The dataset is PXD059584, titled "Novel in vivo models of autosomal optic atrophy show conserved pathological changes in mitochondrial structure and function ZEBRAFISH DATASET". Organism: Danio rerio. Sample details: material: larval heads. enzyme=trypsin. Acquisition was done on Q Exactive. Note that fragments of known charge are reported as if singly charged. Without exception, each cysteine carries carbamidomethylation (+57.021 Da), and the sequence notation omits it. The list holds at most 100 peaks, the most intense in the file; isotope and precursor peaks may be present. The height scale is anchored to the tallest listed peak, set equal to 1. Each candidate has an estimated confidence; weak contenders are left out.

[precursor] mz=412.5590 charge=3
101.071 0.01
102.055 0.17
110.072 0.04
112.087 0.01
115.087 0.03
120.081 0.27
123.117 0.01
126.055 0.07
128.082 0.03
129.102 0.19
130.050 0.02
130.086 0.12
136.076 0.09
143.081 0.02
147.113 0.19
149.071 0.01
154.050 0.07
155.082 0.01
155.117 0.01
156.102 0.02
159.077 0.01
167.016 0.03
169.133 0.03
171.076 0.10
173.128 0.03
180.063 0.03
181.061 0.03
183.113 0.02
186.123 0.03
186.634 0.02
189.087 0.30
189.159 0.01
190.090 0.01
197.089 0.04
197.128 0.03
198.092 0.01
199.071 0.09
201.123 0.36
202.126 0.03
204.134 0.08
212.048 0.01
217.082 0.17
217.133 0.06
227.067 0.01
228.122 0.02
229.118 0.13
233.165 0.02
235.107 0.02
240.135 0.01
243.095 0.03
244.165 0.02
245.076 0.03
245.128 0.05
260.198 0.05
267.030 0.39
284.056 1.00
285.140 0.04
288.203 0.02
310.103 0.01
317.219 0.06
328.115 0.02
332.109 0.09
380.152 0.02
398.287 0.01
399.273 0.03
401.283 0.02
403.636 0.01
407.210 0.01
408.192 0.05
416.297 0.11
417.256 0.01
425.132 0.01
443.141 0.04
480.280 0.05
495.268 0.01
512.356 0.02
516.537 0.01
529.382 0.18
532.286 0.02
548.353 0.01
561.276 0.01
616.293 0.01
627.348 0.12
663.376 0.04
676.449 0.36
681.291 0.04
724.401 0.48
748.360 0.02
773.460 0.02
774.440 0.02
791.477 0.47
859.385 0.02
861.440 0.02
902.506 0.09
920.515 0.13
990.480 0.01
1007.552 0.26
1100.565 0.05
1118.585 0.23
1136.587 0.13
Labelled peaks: y1 +K (147.11) | y2 +L (260.20) | y3 +R (416.30) | y4 +L (529.38) | y5 +F (676.45) | y6 +D (791.48) | y7 +E (920.52) | y8 +S (1007.55) | y9 +E (1136.59) | b2 +VE (229.12) | y1-H2O (129.10) | y1-NH3 (130.09) | y3-H2O (398.29) | y3-NH3 (399.27) | y4-NH3 (512.36) | y6-H2O (773.46) | y7-H2O (902.51) | y9-H2O (1118.59) | a2 (201.12) | internal SED (332.11) | internal DFLR (532.29) | immonium E (102.06) | immonium R-NH3 (112.09) | immonium F (120.08) | a2 isotope (202.13)
Ranked matches:
1. VESEDFLRLK (0.99)
Calculated monoisotopic mass: 1234.6558 Da
Precursor error: -0.5 ppm
Bond coverage: 9 of 9
Protein match: Asporin (aspn, Q1LXA7)
Location: 246-255
Protein's organism: Danio rerio
Observed mass: 1234.655 Da